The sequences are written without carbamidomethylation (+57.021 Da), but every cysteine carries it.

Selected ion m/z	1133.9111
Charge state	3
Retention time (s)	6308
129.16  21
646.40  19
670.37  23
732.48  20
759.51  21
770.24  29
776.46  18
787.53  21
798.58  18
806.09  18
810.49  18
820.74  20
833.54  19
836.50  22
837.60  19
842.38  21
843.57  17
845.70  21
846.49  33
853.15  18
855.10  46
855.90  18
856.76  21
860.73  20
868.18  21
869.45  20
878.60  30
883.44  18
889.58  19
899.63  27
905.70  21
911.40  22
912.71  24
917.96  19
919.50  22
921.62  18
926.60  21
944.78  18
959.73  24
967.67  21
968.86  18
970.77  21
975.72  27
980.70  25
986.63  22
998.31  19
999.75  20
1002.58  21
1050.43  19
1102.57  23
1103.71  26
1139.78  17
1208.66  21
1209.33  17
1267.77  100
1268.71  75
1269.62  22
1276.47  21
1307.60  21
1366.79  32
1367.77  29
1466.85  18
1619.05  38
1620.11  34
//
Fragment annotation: y9 899.63; y13 1267.77; y14 1366.79; y17++ 846.49; b7 878.60; b14++ 770.24; b16++ 855.10; y1-H2O 129.16; y13 iso1 1268.71; y14 iso1 1367.77
Peptide call: DFIKNM[+15.9949]ITGTSQADVALLVVPAEAGGFEGAFSK - 90%
Mods: oxidation on M6
Formula: C152H239N37O49S
Theoretical neutral mass: 3398.7068 Da
Mass error: +1.4 ppm
Share of listed intensity explained: 27%
Backbone bonds with an ion: 6 of 32
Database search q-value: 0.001
Source protein: Elongation factor 1-alpha (TGME49_286420, A0A125YKL3)
Position in protein: 97-129
Protein's organism: Toxoplasma gondii
Residues the ladder does not order: D1-I7, T8-D14, V15-A16, L17-V19, P21-A24, G25-K33

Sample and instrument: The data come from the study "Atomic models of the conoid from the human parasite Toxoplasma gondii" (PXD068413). Organism of origin: Toxoplasma gondii. The digest was prepared with trypsin. The instrument in this experiment was Orbitrap Eclipse. Fragment m/z values are accurate only to about 0.5.